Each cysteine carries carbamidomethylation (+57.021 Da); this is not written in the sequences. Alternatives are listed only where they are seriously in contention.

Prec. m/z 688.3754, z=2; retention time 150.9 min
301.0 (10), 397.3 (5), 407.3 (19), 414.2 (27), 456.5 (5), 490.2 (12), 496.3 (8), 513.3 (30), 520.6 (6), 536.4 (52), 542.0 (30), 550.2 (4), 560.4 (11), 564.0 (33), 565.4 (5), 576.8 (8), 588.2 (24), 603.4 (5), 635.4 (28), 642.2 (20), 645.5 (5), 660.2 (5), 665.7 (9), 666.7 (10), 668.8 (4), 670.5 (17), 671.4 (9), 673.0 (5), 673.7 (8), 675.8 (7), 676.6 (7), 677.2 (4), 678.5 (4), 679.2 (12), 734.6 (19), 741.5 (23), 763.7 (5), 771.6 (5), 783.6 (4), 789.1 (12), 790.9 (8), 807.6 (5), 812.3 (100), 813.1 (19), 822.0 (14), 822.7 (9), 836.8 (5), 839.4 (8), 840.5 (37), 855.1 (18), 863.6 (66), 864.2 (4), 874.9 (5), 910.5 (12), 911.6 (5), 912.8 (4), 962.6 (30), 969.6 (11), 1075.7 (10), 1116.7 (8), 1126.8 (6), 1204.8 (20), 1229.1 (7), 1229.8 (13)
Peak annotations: 407.3 [y3 +FLK], 536.4 [y4 +E], 635.4 [y5 +V], 734.6 [y6 +V], 863.6 [y7 +E], 962.6 [y8 +V], 1075.7 [y9 +L], 1204.8 [y10 +E], 301.0 [b2 +(+43.01)-QE], 414.2 [b3 +L], 513.3 [b4 +V], 741.5 [b6 +EV], 840.5 [b7 +V], 969.6 [b8 +E], 1116.7 [b9 +F], 1229.8 [b10 +L], 397.3 [b3-NH3], 496.3 [b4-NH3]
Proposed sequence: (+43.01)-QELVEVVEFLK
Est. probability: 90%
Calculated mass: 1374.7395 Da | Intensity explained: 44% | Bond coverage: 10 of 10 | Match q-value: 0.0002 | Species: Bacillus subtilis | Precursor neutral mass: 1374.736 Da | Residues the ladder does not order: none

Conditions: Sample organism: Bacillus subtilis subsp. subtilis str. 168. Recorded for this sample: strain: 168 trp+; material: cells; extract: Lys-C digest; method: LTQ Orbitrap Elite, CID. Precursor fragmentation: CID. Fragment m/z values are accurate only to about 0.5.